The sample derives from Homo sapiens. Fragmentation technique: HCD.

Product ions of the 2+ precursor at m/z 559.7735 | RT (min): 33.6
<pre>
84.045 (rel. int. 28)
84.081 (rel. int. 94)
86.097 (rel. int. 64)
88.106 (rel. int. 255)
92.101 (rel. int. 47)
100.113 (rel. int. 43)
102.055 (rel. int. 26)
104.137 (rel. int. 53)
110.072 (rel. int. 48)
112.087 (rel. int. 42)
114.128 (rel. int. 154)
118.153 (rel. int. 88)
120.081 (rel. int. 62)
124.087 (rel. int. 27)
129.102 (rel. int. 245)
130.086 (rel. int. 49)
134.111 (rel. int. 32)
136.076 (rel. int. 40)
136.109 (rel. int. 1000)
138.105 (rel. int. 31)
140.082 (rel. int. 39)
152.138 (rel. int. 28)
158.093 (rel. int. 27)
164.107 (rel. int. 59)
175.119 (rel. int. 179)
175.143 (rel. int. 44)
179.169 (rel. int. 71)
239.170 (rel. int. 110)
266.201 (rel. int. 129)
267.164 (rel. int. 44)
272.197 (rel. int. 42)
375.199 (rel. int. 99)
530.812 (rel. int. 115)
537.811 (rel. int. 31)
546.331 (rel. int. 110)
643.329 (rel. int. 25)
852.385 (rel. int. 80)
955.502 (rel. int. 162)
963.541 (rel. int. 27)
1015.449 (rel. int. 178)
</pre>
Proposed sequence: YHQ(deam)TLHYR
Confidence: tentative, 60%
Fragment matches: 86.097 imm(L/I), 110.072 imm(H), 112.087 imm(R-NH3), 136.076 imm(Y), 158.093 y1-NH3, 175.119 y1